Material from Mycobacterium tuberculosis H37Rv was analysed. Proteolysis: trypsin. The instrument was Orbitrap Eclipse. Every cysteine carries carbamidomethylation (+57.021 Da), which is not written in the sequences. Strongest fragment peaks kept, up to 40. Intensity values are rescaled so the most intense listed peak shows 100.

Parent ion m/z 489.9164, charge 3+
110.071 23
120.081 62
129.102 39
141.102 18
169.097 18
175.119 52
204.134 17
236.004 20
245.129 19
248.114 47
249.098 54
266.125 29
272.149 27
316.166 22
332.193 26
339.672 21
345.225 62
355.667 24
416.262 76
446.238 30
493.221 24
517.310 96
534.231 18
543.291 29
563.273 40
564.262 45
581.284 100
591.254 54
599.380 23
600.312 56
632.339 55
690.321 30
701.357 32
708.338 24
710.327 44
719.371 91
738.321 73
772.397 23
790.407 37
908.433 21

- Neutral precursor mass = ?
  1466.727 Da, the result of (m/z minus 1.00728) times 3.

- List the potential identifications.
  QHPFAPASDTAGLR (confident)

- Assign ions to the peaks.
  y1 175.119 | y3 345.225 | y4 416.262 | y5 517.310 | y6 632.339 | y7 719.371 | y8 790.407 | b2 266.125 | b5 581.284 | b6++ 339.672 | y7-H2O 701.357 | y8-H2O 772.397 | b2-H2O 248.114 | b2-NH3 249.098 | b4-NH3 493.221 | b5-H2O 563.273 | b5-NH3 564.262 | int AP-CO 141.102 | int AP 169.097 | int PF 245.129 | int PFA 316.166 | imm(H) 110.071 | imm(F) 120.081
Probably co-isolated: EGEVHGFLGPNGAGK (3+), giving y2 204.134 | y4 332.193 | y5 446.238 | y6 543.291 | y7 600.312